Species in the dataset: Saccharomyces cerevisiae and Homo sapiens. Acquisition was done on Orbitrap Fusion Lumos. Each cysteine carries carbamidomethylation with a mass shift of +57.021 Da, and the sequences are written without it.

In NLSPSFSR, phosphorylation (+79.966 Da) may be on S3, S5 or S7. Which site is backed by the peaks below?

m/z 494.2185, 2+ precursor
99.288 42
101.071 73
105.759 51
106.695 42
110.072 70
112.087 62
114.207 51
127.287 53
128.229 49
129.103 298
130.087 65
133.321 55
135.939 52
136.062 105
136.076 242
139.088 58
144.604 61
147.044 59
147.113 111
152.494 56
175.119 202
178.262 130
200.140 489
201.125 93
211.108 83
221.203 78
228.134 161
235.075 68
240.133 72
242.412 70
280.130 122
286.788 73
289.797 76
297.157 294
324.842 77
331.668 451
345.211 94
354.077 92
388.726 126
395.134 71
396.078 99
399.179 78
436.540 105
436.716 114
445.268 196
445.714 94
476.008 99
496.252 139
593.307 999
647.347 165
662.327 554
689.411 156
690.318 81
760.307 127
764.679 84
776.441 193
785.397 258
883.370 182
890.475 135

Looking at b3 at 395.134, y4 at 496.252 and y5 at 593.307, the match is with S3, not with S5. Ion evidence (b3 at 395.134, y4 at 496.252 and y5 at 593.307) fits S3, not S7. Site = S3; peptide = NLS(ph)PSFSR.

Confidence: 99%
Assigned peaks:
112.09: immonium R-NH3
175.12: y1
200.14: a2
211.11: b2-NH3
228.13: b2
297.16: y5^2
331.67: y6-H3PO4^2
395.13: b3
496.25: y4
593.31: y5
662.33: y6-H3PO4
760.31: y6